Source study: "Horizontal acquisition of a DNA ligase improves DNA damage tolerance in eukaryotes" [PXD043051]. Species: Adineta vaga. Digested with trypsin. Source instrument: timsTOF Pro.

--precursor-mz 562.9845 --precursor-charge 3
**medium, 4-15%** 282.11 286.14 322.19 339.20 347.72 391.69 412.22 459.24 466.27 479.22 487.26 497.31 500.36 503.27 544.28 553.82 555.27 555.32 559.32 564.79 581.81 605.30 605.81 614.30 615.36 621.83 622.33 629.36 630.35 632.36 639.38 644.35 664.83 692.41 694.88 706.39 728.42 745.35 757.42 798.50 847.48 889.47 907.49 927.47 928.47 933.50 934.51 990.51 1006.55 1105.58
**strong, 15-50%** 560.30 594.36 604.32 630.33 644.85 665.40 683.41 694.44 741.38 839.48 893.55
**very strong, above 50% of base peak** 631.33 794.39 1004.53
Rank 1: SVIKPGTPLYATHFR, 0.99
Mods: none; Molecular formula: C79H123N21O20; Monoisotopic mass: 1685.9253 Da; Precursor error: +3.8 ppm; Intensity explained: 52%; Observed mass: 1685.932 Da; Peptide ends: one end was not made by the enzyme
Explained peaks: 322.19: y2, 459.24: y3, 466.27: internal PGTPL, 544.28: y9-H2O²⁺, 555.32: b11-H2O²⁺, 560.30: y4, 581.81: y10²⁺, 614.30: y5-NH3, 621.83: y11-NH3²⁺, 622.33: y11-NH3²⁺+i, 630.33: y11²⁺, 631.33: y5, 665.40: b7-H2O, 683.41: b7, 794.39: y6, 889.47: y7-H2O, 893.55: b9, 907.49: y7, 1004.53: y8, 1105.58: y9